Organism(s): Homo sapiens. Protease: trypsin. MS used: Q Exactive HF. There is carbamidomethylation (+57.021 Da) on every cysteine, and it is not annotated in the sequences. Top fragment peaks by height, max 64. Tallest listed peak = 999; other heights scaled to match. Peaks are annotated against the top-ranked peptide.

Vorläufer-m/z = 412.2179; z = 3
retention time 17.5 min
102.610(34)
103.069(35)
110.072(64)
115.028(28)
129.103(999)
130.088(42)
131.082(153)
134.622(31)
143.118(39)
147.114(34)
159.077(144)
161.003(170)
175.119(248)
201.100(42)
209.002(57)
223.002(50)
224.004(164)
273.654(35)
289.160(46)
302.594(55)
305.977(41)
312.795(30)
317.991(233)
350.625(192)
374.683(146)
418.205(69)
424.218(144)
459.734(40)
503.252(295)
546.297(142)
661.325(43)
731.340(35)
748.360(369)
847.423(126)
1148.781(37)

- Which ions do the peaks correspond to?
  175.119 y1 +R
418.205 y3 +QD
546.297 y4 +K
273.654 y4++
661.325 y5 +D
748.360 y6 +S
374.683 y6++
847.423 y7 +V
424.218 y7++
459.734 y8++ +A
503.252 y9++ +S

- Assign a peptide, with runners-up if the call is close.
  TKSAVSDKQDR 98%

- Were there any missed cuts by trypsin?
  The missed-cleavage count is 2, with no cut after K2 and K8.